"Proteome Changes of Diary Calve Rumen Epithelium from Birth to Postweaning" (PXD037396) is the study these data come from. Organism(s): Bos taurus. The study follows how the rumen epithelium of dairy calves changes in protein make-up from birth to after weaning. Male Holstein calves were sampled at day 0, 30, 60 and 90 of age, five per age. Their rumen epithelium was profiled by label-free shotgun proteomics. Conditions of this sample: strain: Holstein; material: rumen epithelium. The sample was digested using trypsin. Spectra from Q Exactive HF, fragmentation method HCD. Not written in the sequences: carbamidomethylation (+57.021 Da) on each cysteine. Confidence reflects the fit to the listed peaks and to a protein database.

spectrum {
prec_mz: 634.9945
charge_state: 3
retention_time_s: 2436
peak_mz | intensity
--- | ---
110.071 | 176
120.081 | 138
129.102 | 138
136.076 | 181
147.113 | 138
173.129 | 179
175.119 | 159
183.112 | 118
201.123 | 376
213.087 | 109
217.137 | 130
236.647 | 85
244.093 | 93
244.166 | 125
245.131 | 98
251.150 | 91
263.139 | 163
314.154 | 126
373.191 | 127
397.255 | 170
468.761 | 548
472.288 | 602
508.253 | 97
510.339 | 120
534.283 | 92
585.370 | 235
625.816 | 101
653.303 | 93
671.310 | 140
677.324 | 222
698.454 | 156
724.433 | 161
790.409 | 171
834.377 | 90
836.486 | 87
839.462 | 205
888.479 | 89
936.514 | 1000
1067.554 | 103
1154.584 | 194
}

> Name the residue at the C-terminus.
R, arginine.

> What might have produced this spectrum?
EQHLYYQDQLLPISR
ID confidence: 99%

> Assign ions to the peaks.
imm H at 110.07 | imm Y at 136.08 | y1 at 175.12 | y4^2+ at 236.65 | y4 at 472.29 | b4 at 508.25 | y5 at 585.37 | b5-H2O at 653.30 | b5 at 671.31 | y6 at 698.45 | b6 at 834.38

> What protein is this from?
tryptase (TPSB2, A0A3Q1N2T5), residues 115 to 129; it is shared, with other genes numbering 4.

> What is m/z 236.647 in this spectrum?
m/z 236.647 is y4^2+: the last 4 residues (PISR), charge 2+.

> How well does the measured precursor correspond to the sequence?
Referenced to the computed m/z of 634.9951, the error is -1.0 ppm.